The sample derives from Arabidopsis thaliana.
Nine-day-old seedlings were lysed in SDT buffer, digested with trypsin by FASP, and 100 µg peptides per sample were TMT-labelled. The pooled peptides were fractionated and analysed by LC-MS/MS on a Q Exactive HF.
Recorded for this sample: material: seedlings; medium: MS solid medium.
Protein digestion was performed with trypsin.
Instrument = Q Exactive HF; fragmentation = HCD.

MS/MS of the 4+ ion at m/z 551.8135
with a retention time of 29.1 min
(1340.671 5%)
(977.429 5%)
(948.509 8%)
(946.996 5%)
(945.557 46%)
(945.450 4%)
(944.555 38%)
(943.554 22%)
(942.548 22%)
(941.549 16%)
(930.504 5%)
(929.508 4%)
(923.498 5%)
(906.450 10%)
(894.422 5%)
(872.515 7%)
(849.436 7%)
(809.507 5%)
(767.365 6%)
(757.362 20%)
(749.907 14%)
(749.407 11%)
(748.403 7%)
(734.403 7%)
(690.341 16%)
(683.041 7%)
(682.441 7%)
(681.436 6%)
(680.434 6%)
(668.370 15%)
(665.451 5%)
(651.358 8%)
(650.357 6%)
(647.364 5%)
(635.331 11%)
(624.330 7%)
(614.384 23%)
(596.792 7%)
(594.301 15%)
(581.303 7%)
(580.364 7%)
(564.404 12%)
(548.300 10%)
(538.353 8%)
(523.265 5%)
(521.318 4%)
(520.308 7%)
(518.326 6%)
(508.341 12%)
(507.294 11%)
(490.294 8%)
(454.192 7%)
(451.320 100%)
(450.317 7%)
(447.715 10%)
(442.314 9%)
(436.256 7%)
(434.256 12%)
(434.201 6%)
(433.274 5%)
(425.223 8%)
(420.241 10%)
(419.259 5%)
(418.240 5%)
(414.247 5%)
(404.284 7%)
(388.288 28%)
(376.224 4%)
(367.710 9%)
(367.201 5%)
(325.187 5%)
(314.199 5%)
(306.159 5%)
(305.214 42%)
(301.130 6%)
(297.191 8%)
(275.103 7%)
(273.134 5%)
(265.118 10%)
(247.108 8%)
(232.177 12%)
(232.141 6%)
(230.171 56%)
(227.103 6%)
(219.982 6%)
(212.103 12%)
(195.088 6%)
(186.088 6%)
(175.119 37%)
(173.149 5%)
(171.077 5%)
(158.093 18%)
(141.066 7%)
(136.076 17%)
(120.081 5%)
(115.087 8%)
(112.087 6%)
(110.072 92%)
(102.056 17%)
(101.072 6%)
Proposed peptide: [TMTpro]-SRADDVEDK[TMTpro]EK[TMTpro], 90%
Calculated monoisotopic mass: 2203.2266 Da
Error: -0.8 ppm
Explained intensity: 18%
Backbone bonds with an ion: 6 of 10
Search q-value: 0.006
Measured neutral mass: 2203.225 Da
Peaks accounted for: 102.056 = Imm-E; 112.087 = Imm-R-NH3; 305.214 = cleaved tag; 367.710 = b4++; 425.223 = b5++; 451.320 = y1; 580.364 = y2; 596.792 = b8++; 734.403 = b4; 849.436 = b5; 930.504 = b6-H2O; 948.509 = b6